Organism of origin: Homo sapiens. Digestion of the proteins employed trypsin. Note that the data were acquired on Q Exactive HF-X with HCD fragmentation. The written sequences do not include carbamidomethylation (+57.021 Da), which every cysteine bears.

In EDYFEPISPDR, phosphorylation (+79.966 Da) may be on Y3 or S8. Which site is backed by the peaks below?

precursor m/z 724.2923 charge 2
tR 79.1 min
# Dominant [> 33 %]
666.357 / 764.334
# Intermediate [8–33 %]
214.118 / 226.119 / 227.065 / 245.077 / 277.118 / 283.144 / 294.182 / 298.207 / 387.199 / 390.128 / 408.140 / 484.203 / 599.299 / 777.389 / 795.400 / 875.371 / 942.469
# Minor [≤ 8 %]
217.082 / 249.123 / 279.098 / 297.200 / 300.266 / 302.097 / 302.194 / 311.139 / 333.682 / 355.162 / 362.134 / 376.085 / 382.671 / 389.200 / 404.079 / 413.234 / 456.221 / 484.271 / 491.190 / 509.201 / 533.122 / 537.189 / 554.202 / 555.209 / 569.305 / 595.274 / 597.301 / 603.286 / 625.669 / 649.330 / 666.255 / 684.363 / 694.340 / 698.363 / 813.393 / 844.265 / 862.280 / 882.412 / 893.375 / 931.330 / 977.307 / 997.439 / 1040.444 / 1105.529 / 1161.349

b3 at 408.140, y6 at 764.334 and y8 at 1040.444 can be explained by S8 but not by Y3. site: S8 | peptide: EDYFEPIS(+79.97)PDR.

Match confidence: very high, 99%
Peak assignments:
387.199: y3
554.202: y4
764.334: y6
382.671: y6 2+
893.375: y7
1040.444: y8
245.077: b2
408.140: b3
555.209: b4
456.221: y4-H3PO4
569.305: y5-H3PO4
666.357: y6-H3PO4
333.682: y6-H3PO4 2+
795.400: y7-H3PO4
875.371: y7-H2O
942.469: y8-H3PO4
1105.529: y9-H3PO4
227.065: b2-H2O
390.128: b3-H2O
217.082: a2
249.123: internal FE-CO
277.118: internal FE
279.098: internal DY
283.144: internal YF-CO
311.139: internal YF